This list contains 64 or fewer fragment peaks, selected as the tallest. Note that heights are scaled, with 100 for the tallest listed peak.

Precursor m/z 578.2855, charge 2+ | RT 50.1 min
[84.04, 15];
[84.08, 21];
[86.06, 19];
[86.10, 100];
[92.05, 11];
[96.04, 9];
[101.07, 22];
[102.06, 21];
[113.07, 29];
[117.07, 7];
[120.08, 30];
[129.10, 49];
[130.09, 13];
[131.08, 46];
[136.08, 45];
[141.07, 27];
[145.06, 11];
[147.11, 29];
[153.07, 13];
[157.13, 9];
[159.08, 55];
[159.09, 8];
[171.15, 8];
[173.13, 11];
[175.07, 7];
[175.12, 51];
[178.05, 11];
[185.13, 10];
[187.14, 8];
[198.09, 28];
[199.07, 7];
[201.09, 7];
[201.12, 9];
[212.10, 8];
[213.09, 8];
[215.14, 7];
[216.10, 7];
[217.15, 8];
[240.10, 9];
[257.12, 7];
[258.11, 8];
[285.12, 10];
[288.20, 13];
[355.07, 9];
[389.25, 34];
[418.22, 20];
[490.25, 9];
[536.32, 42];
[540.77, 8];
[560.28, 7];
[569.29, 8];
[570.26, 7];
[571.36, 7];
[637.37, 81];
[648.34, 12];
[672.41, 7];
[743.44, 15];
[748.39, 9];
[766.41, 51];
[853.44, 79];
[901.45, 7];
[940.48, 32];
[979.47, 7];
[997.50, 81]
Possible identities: {"GTGSSQ[Deamidated]TFTIR": "99%"}
Mods: deamidation on Q6; Elemental formula: C48H78N14O19; Precursor error: -0.3 ppm; Intensity explained: 64%; Cleavages seen: 9 of 10; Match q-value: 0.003; Neutral mass: 1154.556 Da
Assigned peaks: 86.10 immonium L/I | 117.07 int. GS-CO | 120.08 immonium F | 131.08 a2 | 141.07 b2-H2O | 145.06 int. GS | 159.08 b2 | 175.07 int. SS | 175.12 y1 | 187.14 int. TI-CO | 198.09 b3-H2O | 215.14 int. TI | 216.10 b3 | 285.12 b4-H2O | 288.20 y2 | 389.25 y3 | 418.22 y7-H2O(2+) | 490.25 y9-H2O(2+) | 536.32 y4 | 540.77 y10-H2O(2+) | 569.29 precursor-H2O(2+) | 637.37 y5 | 748.39 y6-H2O | 766.41 y6 | 853.44 y7 | 940.48 y8 | 979.47 y9-H2O | 997.50 y9

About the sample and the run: Digestion was done with trypsin. For these measurements the instrument was Q Exactive and fragmentation was done by HCD.